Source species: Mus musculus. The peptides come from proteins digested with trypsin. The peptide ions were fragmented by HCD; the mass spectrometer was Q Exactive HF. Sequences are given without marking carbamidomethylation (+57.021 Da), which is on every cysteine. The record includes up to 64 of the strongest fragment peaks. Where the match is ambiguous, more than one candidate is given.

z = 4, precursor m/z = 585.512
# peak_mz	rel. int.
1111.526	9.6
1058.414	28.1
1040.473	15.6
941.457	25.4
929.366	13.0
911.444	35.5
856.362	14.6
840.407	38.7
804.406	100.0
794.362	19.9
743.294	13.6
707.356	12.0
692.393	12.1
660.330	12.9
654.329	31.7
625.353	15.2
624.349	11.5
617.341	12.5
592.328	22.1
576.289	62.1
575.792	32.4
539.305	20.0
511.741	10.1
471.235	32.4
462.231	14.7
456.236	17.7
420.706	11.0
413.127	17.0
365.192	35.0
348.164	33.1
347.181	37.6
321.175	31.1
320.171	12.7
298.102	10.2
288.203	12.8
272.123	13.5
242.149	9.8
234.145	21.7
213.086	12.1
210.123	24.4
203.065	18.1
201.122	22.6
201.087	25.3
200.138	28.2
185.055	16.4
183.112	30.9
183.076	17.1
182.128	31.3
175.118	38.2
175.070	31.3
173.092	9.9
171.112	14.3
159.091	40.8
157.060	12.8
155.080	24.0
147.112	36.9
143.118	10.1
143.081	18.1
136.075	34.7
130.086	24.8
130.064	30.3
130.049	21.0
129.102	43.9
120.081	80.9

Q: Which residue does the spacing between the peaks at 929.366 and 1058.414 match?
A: A residue mass of 129.043, that of glutamate (E), matches the observed gap of 129.048.

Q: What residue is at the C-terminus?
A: That is arginine (R).

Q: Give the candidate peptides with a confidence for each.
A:
#1 DSDGRPDWEVAAEAWDNHLR [high]

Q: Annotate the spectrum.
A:
- Imm-W, 159.091
- a2, 175.070
- y1, 175.118
- b2-H2O, 185.055
- b2, 203.065
- int VAA, 242.149
- int AAE, 272.123
- y2, 288.203
- y6^2, 420.706
- y8-H2O^2, 511.741
- y4, 539.305
- y5, 654.329
- b7, 743.294
- y6, 840.407
- y7, 911.444
- b8, 929.366
- b9, 1058.414
- y9, 1111.526
Apparently also in the isolation window: QVHPDTGISSK/2 at m/z 584.80, with y1 147.112, y2 234.145, y3 321.175, b3 365.192, y6 592.328, y7 707.356, y8 804.406